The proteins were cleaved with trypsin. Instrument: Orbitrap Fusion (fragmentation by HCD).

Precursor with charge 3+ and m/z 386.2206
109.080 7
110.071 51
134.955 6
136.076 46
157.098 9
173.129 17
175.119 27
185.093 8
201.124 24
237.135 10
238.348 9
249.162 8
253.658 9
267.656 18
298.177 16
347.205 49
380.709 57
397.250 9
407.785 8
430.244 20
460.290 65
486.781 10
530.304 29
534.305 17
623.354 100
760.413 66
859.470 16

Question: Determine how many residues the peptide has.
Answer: 10 residues.

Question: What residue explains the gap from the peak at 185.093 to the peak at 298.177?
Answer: Peak-to-peak difference 113.084; matches leucine or isoleucine (L/I), residue mass 113.084.

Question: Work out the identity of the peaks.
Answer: 175.119 is y1 +R, 347.205 is y3 +AT, 460.290 is y4 +I, 623.354 is y5 +Y, 760.413 is y6 +H, 380.709 is y6^2, 430.244 is y7^2 +V, 530.304 is y9^2 +SL, 185.093 is b2 +PS, 298.177 is b3 +L, 397.250 is b4 +V, 534.305 is b5 +H, 267.656 is b5^2, 157.098 is a2, 173.129 is internal SL-28, 201.124 is internal SL, 237.135 is internal VH, 110.071 is imm H, 136.076 is imm Y

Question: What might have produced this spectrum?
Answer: PSLVHYIATR - high, 99%

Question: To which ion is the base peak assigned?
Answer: It is y5 at m/z 623.354: the last 5 residues (YIATR), charge 1+.

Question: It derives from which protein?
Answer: Quinone oxidoreductase 1 (qorA, A0A0D8FQQ3), residues 257 to 266.

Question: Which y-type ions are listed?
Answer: y1, y3, y4, y5, y6, y7 and y9.